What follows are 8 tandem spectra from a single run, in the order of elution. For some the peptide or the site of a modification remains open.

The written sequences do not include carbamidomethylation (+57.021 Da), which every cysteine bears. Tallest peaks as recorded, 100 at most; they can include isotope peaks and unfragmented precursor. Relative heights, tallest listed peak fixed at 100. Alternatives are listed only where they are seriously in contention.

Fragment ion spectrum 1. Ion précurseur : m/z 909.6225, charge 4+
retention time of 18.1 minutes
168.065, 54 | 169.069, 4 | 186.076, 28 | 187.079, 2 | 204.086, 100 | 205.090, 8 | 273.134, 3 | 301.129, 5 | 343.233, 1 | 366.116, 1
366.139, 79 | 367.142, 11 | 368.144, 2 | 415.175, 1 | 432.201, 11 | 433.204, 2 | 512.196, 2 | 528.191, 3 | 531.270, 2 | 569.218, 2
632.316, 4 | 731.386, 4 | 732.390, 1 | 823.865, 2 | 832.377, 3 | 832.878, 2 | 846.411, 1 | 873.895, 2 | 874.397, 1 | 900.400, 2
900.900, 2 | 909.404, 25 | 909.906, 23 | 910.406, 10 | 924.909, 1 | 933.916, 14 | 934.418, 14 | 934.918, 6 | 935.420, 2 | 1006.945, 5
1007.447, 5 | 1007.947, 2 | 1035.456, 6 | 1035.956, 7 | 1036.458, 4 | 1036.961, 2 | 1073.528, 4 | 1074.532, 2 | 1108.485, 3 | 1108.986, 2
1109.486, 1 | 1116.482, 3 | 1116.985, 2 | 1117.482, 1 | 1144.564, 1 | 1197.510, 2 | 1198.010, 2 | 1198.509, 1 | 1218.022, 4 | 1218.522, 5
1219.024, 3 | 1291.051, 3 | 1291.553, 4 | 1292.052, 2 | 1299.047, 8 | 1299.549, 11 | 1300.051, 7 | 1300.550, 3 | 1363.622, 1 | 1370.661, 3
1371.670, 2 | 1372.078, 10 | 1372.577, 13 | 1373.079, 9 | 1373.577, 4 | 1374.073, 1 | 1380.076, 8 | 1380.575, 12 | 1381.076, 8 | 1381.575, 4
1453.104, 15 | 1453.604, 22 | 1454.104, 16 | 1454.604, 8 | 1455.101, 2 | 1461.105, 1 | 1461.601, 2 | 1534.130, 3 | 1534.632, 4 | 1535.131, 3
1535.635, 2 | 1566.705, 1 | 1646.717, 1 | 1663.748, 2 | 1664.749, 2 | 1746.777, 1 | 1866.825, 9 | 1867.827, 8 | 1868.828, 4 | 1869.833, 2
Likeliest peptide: HYTN(HexNAc5Hex5Fuc1)SSQDVTVPCR - strong, 90%
Error: -0.0 ppm
Order not shown by the fragments: H1-Y2, T3-Q7, P12-R14
Assigned peaks: 168.065 [HexNAc-2H2O]; 169.069 [HexNAc-2H2O isotope]; 186.076 [HexNAc-H2O]; 187.079 [HexNAc-H2O isotope]; 204.086 [HexNAc]; 205.090 [HexNAc isotope]; 273.134 [a2]; 301.129 [b2]; 366.139 [HexHexNAc]; 367.142 [HexHexNAc isotope]; 368.144 [HexHexNAc 2nd isotope]; 415.175 [y3-NH3]; 432.201 [y3]; 433.204 [y3 isotope]; 512.196 [HexHexNAcFuc]; 528.191 [Hex2HexNAc]; 531.270 [y4]; 632.316 [y5]; 731.386 [y6]; 732.390 [y6 isotope]; 832.377 [Y0(2+)]; 832.878 [Y0(2+) isotope]; 846.411 [y7]; 933.916 [Y1(2+)]; 934.418 [Y1(2+) isotope]; 934.918 [Y1(2+) 2nd isotope]; 935.420 [Y1(2+) 3rd isotope]; 1006.945 [Y1+Fuc(2+)]; 1007.447 [Y1+Fuc(2+) isotope]; 1007.947 [Y1+Fuc(2+) 2nd isotope]; 1035.456 [Y2(2+)]; 1035.956 [Y2(2+) isotope]; 1036.458 [Y2(2+) 2nd isotope]; 1036.961 [Y2(2+) 3rd isotope]; 1108.485 [Y2+Fuc(2+)]; 1108.986 [Y2+Fuc(2+) isotope]; 1109.486 [Y2+Fuc(2+) 2nd isotope]; 1116.482 [Y3(2+)]; 1116.985 [Y3(2+) isotope]; 1117.482 [Y3(2+) 2nd isotope]; 1197.510 [Y4(2+)]; 1198.010 [Y4(2+) isotope]; 1198.509 [Y4(2+) 2nd isotope]; 1363.622 [y12]; 1663.748 [Y0]; 1664.749 [Y0 isotope]; 1866.825 [Y1]; 1867.827 [Y1 isotope]; 1868.828 [Y1 2nd isotope]; 1869.833 [Y1 3rd isotope]

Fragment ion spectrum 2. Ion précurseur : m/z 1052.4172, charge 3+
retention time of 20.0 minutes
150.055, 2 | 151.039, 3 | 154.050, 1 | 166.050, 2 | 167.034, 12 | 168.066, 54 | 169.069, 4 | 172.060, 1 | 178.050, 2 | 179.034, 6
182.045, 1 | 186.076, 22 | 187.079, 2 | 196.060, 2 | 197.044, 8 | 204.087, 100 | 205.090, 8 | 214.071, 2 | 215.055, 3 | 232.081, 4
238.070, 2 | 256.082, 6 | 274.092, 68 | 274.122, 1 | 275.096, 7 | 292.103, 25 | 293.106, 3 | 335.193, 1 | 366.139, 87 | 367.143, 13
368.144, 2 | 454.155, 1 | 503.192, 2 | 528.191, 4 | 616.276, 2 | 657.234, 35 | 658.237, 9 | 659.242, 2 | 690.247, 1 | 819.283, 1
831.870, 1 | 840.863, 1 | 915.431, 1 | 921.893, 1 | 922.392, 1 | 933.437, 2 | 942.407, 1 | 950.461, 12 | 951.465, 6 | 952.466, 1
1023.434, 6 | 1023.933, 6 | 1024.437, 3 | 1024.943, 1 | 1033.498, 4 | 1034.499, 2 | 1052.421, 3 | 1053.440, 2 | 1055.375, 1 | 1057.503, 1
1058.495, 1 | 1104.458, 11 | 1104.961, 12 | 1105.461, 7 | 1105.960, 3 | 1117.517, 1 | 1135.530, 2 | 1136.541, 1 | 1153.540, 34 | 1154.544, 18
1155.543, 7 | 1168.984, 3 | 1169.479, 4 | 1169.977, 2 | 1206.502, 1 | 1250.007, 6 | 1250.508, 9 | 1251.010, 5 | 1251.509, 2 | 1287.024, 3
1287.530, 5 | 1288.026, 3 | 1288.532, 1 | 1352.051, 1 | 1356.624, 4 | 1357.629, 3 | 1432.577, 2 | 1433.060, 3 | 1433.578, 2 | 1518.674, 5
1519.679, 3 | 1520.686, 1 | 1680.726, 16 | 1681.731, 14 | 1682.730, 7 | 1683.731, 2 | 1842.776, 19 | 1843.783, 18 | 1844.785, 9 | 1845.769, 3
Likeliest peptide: LCDN(HexNAc4Hex5NeuAc2)LSTK - strong, 90%
Error: +1.1 ppm
Order not shown by the fragments: L1-C2, D3-N4, S6-K8
Assigned peaks: 168.066 [HexNAc-2H2O]; 169.069 [HexNAc-2H2O isotope]; 186.076 [HexNAc-H2O]; 187.079 [HexNAc-H2O isotope]; 204.087 [HexNAc]; 205.090 [HexNAc isotope]; 274.092 [NeuAc-H2O]; 274.122 [b2]; 275.096 [NeuAc-H2O isotope]; 292.103 [NeuAc]; 293.106 [NeuAc isotope]; 335.193 [y3]; 366.139 [HexHexNAc]; 367.143 [HexHexNAc isotope]; 368.144 [HexHexNAc 2nd isotope]; 503.192 [b4]; 528.191 [Hex2HexNAc]; 616.276 [b5]; 657.234 [HexHexNAcNeuAc]; 658.237 [HexHexNAcNeuAc isotope]; 659.242 [HexHexNAcNeuAc 2nd isotope]; 840.863 [Y4(2+)]; 921.893 [Y5(2+)]; 922.392 [Y5(2+) isotope]; 950.461 [Y0]; 951.465 [Y0 isotope]; 952.466 [Y0 2nd isotope]; 1052.421 [parent(3+)]; 1153.540 [Y1]; 1154.544 [Y1 isotope]; 1155.543 [Y1 2nd isotope]; 1356.624 [Y2]; 1357.629 [Y2 isotope]; 1518.674 [Y3]; 1519.679 [Y3 isotope]; 1520.686 [Y3 2nd isotope]; 1680.726 [Y4]; 1681.731 [Y4 isotope]; 1682.730 [Y4 2nd isotope]; 1683.731 [Y4 3rd isotope]; 1842.776 [Y5]; 1843.783 [Y5 isotope]; 1844.785 [Y5 2nd isotope]

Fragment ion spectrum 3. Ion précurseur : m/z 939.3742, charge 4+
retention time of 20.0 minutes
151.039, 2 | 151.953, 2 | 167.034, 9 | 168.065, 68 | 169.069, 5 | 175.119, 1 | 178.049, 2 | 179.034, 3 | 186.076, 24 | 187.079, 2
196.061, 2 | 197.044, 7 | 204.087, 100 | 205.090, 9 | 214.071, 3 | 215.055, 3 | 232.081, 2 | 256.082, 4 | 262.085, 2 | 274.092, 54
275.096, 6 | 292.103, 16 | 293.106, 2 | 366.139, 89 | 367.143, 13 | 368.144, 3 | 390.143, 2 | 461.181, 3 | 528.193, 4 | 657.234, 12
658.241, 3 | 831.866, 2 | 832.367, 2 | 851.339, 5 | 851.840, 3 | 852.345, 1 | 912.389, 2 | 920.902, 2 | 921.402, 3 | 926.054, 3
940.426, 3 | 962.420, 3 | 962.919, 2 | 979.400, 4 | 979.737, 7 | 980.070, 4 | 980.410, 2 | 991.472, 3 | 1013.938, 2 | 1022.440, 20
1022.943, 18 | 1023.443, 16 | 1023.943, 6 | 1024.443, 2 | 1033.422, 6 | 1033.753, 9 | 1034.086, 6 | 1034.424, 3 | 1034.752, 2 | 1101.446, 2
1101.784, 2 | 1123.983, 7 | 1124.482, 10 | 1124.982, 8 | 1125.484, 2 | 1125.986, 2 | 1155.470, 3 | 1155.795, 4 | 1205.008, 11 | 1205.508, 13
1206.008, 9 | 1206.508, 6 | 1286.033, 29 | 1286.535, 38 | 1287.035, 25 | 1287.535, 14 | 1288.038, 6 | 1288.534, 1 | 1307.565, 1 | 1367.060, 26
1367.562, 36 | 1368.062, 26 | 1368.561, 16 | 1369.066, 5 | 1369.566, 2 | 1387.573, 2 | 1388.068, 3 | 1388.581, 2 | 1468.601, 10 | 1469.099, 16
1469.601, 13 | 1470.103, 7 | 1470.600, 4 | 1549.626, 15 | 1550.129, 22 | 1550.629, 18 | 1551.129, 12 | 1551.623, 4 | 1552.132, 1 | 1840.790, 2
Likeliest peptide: TCQAWSSMTPHQHN(HexNAc4Hex5NeuAc1)R - strong, 90%
Error: +0.4 ppm
Order not shown by the fragments: T1-C2, W5-N14
Assigned peaks: 168.065 [HexNAc-2H2O]; 169.069 [HexNAc-2H2O isotope]; 175.119 [y1]; 186.076 [HexNAc-H2O]; 187.079 [HexNAc-H2O isotope]; 204.087 [HexNAc]; 205.090 [HexNAc isotope]; 262.085 [b2]; 274.092 [NeuAc-H2O]; 275.096 [NeuAc-H2O isotope]; 292.103 [NeuAc]; 293.106 [NeuAc isotope]; 366.139 [HexHexNAc]; 367.143 [HexHexNAc isotope]; 368.144 [HexHexNAc 2nd isotope]; 390.143 [b3]; 461.181 [b4]; 528.193 [Hex2HexNAc]; 657.234 [HexHexNAcNeuAc]; 658.241 [HexHexNAcNeuAc isotope]; 920.902 [Y0(2+)]; 921.402 [Y0(2+) isotope]; 1022.440 [Y1(2+)]; 1022.943 [Y1(2+) isotope]; 1023.443 [Y1(2+) 2nd isotope]; 1023.943 [Y1(2+) 3rd isotope]; 1123.983 [Y2(2+)]; 1124.482 [Y2(2+) isotope]; 1124.982 [Y2(2+) 2nd isotope]; 1125.484 [Y2(2+) 3rd isotope]; 1205.008 [Y3(2+)]; 1205.508 [Y3(2+) isotope]; 1206.008 [Y3(2+) 2nd isotope]; 1206.508 [Y3(2+) 3rd isotope]; 1286.033 [Y4(2+)]; 1286.535 [Y4(2+) isotope]; 1287.035 [Y4(2+) 2nd isotope]; 1287.535 [Y4(2+) 3rd isotope]; 1367.060 [Y5(2+)]; 1367.562 [Y5(2+) isotope]; 1368.062 [Y5(2+) 2nd isotope]; 1368.561 [Y5(2+) 3rd isotope]; 1840.790 [Y0]

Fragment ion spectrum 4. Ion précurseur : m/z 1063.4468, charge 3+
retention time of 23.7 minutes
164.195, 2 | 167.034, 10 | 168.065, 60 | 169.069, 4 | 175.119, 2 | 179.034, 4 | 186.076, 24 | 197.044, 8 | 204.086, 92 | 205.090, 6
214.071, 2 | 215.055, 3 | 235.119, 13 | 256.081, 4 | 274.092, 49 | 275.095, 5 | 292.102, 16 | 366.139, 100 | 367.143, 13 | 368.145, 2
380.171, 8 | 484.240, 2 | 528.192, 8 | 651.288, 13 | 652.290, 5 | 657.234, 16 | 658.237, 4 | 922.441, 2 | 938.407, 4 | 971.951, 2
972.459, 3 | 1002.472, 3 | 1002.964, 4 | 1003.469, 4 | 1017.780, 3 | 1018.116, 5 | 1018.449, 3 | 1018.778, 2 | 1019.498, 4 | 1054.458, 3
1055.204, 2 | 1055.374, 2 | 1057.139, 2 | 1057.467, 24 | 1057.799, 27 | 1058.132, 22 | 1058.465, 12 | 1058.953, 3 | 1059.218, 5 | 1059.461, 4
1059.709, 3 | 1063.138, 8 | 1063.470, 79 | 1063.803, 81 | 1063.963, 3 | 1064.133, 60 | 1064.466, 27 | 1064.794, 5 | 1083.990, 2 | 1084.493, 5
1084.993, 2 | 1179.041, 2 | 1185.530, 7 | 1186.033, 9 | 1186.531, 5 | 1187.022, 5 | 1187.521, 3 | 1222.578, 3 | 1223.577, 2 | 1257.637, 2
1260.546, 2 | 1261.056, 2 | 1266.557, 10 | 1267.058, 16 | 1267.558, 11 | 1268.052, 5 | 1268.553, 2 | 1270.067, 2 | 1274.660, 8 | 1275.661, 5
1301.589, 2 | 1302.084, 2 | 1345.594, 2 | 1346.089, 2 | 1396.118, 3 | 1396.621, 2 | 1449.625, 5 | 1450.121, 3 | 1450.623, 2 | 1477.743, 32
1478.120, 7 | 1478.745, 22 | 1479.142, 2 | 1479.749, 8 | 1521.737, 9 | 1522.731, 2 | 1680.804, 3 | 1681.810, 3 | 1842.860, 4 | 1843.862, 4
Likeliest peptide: AAIPSALDTN(HexNAc4Hex5NeuAc1)SSK - strong, 90%
Error: -3.1 ppm
Order not shown by the fragments: A1-I3, S5-L7, D8-K13
Assigned peaks: 168.065 [HexNAc-2H2O]; 169.069 [HexNAc-2H2O isotope]; 186.076 [HexNAc-H2O]; 204.086 [HexNAc]; 205.090 [HexNAc isotope]; 274.092 [NeuAc-H2O]; 275.095 [NeuAc-H2O isotope]; 292.102 [NeuAc]; 366.139 [HexHexNAc]; 367.143 [HexHexNAc isotope]; 368.145 [HexHexNAc 2nd isotope]; 484.240 [internal-PSALD]; 528.192 [Hex2HexNAc]; 651.288 [y6]; 652.290 [y6 isotope]; 657.234 [HexHexNAcNeuAc]; 658.237 [HexHexNAcNeuAc isotope]; 922.441 [y9]; 1002.472 [y10-NH3]; 1019.498 [y10]; 1083.990 [Y5(2+)]; 1084.493 [Y5(2+) isotope]; 1084.993 [Y5(2+) 2nd isotope]; 1274.660 [Y0]; 1275.661 [Y0 isotope]; 1477.743 [Y1]; 1478.745 [Y1 isotope]; 1479.749 [Y1 2nd isotope]; 1680.804 [Y2]; 1681.810 [Y2 isotope]; 1842.860 [Y3]; 1843.862 [Y3 isotope]

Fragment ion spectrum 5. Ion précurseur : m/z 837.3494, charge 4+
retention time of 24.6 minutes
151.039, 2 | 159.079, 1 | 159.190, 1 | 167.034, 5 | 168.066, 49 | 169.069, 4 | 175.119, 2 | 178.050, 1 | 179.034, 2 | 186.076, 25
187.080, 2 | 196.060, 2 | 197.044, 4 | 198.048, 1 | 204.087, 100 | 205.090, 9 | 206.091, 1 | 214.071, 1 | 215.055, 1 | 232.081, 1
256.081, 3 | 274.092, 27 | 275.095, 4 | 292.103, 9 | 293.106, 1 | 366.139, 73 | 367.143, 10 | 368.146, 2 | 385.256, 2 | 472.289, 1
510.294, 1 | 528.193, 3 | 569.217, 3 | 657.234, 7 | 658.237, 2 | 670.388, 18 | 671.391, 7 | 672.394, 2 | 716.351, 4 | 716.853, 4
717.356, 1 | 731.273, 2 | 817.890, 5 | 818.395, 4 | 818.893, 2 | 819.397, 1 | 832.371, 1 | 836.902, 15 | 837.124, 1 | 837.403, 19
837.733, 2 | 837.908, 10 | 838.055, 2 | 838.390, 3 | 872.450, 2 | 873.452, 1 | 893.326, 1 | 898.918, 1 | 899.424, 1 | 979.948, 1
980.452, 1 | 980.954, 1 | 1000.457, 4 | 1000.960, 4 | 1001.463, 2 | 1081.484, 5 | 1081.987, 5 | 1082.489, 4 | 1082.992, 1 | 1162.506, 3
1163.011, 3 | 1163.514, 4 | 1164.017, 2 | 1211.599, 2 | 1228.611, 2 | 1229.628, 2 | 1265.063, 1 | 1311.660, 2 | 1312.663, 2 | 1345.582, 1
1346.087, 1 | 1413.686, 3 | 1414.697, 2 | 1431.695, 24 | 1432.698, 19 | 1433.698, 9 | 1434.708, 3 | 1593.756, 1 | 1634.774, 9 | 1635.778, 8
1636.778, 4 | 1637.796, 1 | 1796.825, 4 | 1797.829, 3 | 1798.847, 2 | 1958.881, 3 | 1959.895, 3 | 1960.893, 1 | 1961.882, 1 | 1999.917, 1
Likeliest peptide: EN(HexNAc5Hex5NeuAc1)ISDPTSPLR at M+1 - strong, 90%
Order not shown by the fragments: E1-I3, S4-D5, P6-T7, P9-L10
Assigned peaks: 168.066 [HexNAc-2H2O]; 169.069 [HexNAc-2H2O isotope]; 175.119 [y1]; 186.076 [HexNAc-H2O]; 187.080 [HexNAc-H2O isotope]; 204.087 [HexNAc]; 205.090 [HexNAc isotope]; 206.091 [HexNAc 2nd isotope]; 274.092 [NeuAc-H2O]; 275.095 [NeuAc-H2O isotope]; 292.103 [NeuAc]; 293.106 [NeuAc isotope]; 366.139 [HexHexNAc]; 367.143 [HexHexNAc isotope]; 368.146 [HexHexNAc 2nd isotope]; 385.256 [y3]; 472.289 [y4]; 528.193 [Hex2HexNAc]; 657.234 [HexHexNAcNeuAc]; 658.237 [HexHexNAcNeuAc isotope]; 670.388 [y6]; 671.391 [y6 isotope]; 672.394 [y6 2nd isotope]; 716.351 [Y1(2+)]; 716.853 [Y1(2+) isotope]; 717.356 [Y1(2+) 2nd isotope]; 817.890 [Y2(2+)]; 818.395 [Y2(2+) isotope]; 818.893 [Y2(2+) 2nd isotope]; 819.397 [Y2(2+) 3rd isotope]; 872.450 [y8]; 873.452 [y8 isotope]; 898.918 [Y3(2+)]; 899.424 [Y3(2+) isotope]; 979.948 [Y4(2+)]; 980.452 [Y4(2+) isotope]; 980.954 [Y4(2+) 2nd isotope]; 1228.611 [Y0]; 1431.695 [Y1]; 1432.698 [Y1 isotope]; 1433.698 [Y1 2nd isotope]; 1434.708 [Y1 3rd isotope]; 1634.774 [Y2]; 1635.778 [Y2 isotope]; 1636.778 [Y2 2nd isotope]; 1796.825 [Y3]; 1797.829 [Y3 isotope]; 1798.847 [Y3 2nd isotope]; 1958.881 [Y4]; 1959.895 [Y4 isotope]; 1960.893 [Y4 2nd isotope]; 1961.882 [Y4 3rd isotope]

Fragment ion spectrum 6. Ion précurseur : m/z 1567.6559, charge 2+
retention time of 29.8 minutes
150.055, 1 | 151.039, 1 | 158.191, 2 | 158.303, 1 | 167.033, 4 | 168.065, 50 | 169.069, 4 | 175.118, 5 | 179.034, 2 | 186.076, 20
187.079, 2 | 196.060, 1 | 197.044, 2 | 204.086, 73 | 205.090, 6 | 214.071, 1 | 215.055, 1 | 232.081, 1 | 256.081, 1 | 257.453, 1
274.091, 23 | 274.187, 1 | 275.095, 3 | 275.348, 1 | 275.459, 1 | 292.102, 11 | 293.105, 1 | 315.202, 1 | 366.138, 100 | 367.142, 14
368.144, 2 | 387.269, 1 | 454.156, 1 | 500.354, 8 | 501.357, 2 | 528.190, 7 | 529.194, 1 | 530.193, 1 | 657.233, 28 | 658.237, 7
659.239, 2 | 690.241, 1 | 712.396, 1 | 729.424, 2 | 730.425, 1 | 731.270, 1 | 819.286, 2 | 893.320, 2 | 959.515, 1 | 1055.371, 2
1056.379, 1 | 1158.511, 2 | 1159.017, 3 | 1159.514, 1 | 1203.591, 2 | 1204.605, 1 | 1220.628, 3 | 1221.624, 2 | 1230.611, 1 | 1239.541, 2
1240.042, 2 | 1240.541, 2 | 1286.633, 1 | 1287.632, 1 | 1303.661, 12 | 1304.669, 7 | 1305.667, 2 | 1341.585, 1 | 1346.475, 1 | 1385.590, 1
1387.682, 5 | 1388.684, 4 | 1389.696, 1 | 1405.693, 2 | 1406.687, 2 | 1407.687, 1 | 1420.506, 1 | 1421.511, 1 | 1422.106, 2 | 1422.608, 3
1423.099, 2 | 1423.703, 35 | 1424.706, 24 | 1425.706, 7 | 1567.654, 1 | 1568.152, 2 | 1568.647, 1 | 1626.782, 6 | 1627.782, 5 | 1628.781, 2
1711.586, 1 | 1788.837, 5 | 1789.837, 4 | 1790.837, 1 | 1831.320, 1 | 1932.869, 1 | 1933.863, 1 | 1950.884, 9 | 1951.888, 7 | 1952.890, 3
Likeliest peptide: N(HexNAc4Hex5NeuAc1)FTENDLLVR - strong, 90%
Error: +0.2 ppm
Order not shown by the fragments: N1-E4, N5-D6, L7-V9
Assigned peaks: 168.065 [HexNAc-2H2O]; 169.069 [HexNAc-2H2O isotope]; 175.118 [y1]; 186.076 [HexNAc-H2O]; 187.079 [HexNAc-H2O isotope]; 204.086 [HexNAc]; 205.090 [HexNAc isotope]; 274.091 [NeuAc-H2O]; 275.095 [NeuAc-H2O isotope]; 292.102 [NeuAc]; 293.105 [NeuAc isotope]; 366.138 [HexHexNAc]; 367.142 [HexHexNAc isotope]; 368.144 [HexHexNAc 2nd isotope]; 500.354 [y4]; 501.357 [y4 isotope]; 528.190 [Hex2HexNAc]; 529.194 [Hex2HexNAc isotope]; 530.193 [Hex2HexNAc 2nd isotope]; 657.233 [HexHexNAcNeuAc]; 658.237 [HexHexNAcNeuAc isotope]; 659.239 [HexHexNAcNeuAc 2nd isotope]; 729.424 [y6]; 730.425 [y6 isotope]; 1220.628 [Y0]; 1221.624 [Y0 isotope]; 1423.703 [Y1]; 1424.706 [Y1 isotope]; 1425.706 [Y1 2nd isotope]; 1567.654 [parent(2+)]; 1568.152 [parent(2+) isotope]; 1568.647 [parent(2+) 2nd isotope]; 1626.782 [Y2]; 1627.782 [Y2 isotope]; 1628.781 [Y2 2nd isotope]; 1788.837 [Y3]; 1789.837 [Y3 isotope]; 1790.837 [Y3 2nd isotope]; 1950.884 [Y4]; 1951.888 [Y4 isotope]; 1952.890 [Y4 2nd isotope]

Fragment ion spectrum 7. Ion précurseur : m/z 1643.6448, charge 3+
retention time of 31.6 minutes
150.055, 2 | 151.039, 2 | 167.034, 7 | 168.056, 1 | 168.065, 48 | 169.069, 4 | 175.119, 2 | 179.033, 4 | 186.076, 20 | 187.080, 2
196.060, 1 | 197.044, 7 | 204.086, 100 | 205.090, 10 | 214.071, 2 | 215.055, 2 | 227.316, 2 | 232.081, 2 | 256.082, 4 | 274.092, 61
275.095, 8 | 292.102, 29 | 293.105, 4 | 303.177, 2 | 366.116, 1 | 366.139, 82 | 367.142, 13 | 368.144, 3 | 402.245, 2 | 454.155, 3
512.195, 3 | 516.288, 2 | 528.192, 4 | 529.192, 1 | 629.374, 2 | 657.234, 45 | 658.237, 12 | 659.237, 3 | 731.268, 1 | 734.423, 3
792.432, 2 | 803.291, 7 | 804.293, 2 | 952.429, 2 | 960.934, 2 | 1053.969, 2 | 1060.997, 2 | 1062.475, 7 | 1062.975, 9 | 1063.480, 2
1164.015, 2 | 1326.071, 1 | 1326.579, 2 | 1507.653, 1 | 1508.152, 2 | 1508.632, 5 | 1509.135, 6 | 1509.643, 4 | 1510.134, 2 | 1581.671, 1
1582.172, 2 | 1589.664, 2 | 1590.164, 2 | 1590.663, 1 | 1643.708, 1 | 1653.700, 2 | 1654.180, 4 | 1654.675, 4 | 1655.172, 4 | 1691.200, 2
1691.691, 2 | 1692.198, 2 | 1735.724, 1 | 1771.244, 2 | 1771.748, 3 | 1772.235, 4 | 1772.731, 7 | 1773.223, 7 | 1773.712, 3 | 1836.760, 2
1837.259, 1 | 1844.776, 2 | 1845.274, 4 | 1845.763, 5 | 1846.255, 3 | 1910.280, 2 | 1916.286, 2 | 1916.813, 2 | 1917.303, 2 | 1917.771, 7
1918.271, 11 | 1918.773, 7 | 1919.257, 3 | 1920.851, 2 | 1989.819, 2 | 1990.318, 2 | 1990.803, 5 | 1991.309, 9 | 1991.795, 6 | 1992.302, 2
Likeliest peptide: none found

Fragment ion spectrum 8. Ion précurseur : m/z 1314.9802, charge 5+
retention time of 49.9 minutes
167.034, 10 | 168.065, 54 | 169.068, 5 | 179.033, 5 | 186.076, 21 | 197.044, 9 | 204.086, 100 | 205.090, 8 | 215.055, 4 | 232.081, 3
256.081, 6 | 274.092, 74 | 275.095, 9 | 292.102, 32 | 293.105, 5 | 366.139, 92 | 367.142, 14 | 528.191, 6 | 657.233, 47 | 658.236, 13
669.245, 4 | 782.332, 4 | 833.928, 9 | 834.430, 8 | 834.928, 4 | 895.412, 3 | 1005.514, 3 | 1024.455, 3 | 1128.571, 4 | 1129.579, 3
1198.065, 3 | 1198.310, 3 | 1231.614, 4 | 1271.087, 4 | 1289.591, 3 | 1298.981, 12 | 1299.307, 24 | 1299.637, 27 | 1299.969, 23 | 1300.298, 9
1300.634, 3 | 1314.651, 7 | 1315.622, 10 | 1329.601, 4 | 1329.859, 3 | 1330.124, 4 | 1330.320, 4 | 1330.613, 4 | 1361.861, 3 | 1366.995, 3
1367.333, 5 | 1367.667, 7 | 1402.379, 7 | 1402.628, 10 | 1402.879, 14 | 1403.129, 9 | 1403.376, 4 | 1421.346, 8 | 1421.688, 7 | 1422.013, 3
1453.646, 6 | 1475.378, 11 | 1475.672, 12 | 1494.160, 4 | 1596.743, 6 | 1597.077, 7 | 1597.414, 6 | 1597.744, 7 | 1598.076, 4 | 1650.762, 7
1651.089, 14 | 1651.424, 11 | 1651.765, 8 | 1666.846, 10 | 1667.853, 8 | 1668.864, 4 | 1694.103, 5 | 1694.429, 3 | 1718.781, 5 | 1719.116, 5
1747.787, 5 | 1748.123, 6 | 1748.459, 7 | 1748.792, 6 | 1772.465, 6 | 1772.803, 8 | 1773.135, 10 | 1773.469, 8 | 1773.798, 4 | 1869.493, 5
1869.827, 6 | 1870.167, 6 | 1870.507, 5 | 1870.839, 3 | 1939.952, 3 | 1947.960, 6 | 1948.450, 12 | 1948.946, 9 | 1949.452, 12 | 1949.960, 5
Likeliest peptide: ADTHDEILEGLNFNLTEIPEAQIHEGFQELLR with an N-glycan of about 2879 Da, composition not settled - strong, 90%
Assigned peaks: 168.065 [HexNAc-2H2O]; 169.068 [HexNAc-2H2O isotope]; 186.076 [HexNAc-H2O]; 204.086 [HexNAc]; 205.090 [HexNAc isotope]; 274.092 [NeuAc-H2O]; 275.095 [NeuAc-H2O isotope]; 292.102 [NeuAc]; 293.105 [NeuAc isotope]; 366.139 [HexHexNAc]; 367.142 [HexHexNAc isotope]; 528.191 [Hex2HexNAc]; 657.233 [HexHexNAcNeuAc]; 658.236 [HexHexNAcNeuAc isotope]; 669.245 [b6]; 782.332 [b7]; 833.928 [y14(2+)]; 834.430 [y14(2+) isotope]; 834.928 [y14(2+) 2nd isotope]; 895.412 [b8]; 1005.514 [y17(2+)]; 1024.455 [b9]; 1128.571 [y9]; 1129.579 [y9 isotope]; 1298.981 [Y1(3+)]; 1299.307 [Y1(3+) isotope]; 1299.637 [Y1(3+) 2nd isotope]; 1299.969 [Y1(3+) 3rd isotope]; 1666.846 [y14]; 1667.853 [y14 isotope]; 1668.864 [y14 2nd isotope]; 1947.960 [Y1(2+)]; 1948.450 [Y1(2+) isotope]; 1948.946 [Y1(2+) 2nd isotope]; 1949.452 [Y1(2+) 3rd isotope]

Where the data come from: The sample: material: plasma. For digestion, trypsin was used. Fragmentation mode: HCD.